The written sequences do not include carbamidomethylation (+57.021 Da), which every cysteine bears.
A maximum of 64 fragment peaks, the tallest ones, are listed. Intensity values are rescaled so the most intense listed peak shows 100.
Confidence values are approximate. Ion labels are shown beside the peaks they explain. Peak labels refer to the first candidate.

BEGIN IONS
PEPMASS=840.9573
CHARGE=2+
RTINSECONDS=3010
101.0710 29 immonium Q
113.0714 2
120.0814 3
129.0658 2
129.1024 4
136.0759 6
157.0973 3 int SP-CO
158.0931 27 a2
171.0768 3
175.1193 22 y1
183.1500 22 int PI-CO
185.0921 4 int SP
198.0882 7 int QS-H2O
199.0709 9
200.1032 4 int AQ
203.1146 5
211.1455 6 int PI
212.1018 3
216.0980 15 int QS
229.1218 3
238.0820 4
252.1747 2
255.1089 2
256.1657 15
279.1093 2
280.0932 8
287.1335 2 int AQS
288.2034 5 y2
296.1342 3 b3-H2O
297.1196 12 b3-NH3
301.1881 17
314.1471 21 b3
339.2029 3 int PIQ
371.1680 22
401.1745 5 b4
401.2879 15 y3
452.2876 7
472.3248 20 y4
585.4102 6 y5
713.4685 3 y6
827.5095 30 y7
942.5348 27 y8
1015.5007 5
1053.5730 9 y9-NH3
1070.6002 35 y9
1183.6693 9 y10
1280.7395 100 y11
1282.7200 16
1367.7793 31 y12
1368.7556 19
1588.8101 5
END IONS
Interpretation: NAQSPIQDNQIALIR
Certainty: 0.99
Modified residues: none; Molecular formula: C71H121N23O24; Theoretical neutral mass: 1679.8955 Da; Error: +2.7 ppm; Intensity explained: 74%; Bonds covered: 12 of 14; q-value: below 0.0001; Source protein: Membrane protein insertase YidC (yidC, A0A0B7GU02); Measured neutral mass: 1679.900 Da; Residues the ladder does not order: N1-Q3

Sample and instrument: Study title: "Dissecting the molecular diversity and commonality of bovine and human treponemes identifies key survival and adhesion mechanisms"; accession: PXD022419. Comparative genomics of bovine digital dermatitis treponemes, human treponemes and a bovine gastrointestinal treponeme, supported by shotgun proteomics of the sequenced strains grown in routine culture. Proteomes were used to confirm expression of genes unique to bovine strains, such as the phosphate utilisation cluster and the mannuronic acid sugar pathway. The sample: material: cell pellet. The enzyme used for digestion was trypsin. The mass spectrometer used for acquisition was Q Exactive.